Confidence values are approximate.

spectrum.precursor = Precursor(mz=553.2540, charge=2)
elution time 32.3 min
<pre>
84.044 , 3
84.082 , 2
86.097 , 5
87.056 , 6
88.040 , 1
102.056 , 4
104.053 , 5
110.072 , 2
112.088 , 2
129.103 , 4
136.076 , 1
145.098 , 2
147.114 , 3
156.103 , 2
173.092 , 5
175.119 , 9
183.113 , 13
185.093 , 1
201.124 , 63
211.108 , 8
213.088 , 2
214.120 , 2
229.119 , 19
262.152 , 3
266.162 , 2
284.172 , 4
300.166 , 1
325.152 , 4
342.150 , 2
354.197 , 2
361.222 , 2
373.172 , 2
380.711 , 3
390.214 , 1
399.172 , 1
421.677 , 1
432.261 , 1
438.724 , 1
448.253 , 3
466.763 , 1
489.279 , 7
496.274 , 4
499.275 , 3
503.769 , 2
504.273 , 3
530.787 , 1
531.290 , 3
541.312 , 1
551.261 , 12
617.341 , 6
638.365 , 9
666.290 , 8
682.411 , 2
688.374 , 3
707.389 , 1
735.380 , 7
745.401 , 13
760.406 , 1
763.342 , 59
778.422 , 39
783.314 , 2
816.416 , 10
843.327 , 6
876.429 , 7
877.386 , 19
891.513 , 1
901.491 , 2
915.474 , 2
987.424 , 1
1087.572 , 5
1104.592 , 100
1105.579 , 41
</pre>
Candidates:
1. EVNPDCSVSR | 99%
Precursor mass error: +5.9 ppm | Intensity explained: 39% | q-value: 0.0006 | Precursor neutral mass: 1104.493 Da | Order taken from the database: E1-V2
Peaks accounted for: a2 = 201.124; y7 = 763.342; y8 = 877.386; b2 = 229.119; y5 = 551.261; y1 = 175.119; b2-H2O = 211.108; y6 = 666.290; imm. N = 87.056; b3-H2O = 325.152; a1 = 102.056; y2 = 262.152; y4 = 448.253; imm. E-H2O = 84.044; imm. R-NH3 = 112.088; y7-H2O++ = 373.172; y3 = 361.222; imm. D = 88.040

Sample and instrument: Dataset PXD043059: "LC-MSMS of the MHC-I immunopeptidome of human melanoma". Sample species: Homo sapiens. The experiment did not involve protease digestion of the sample. Acquired on orbitrap.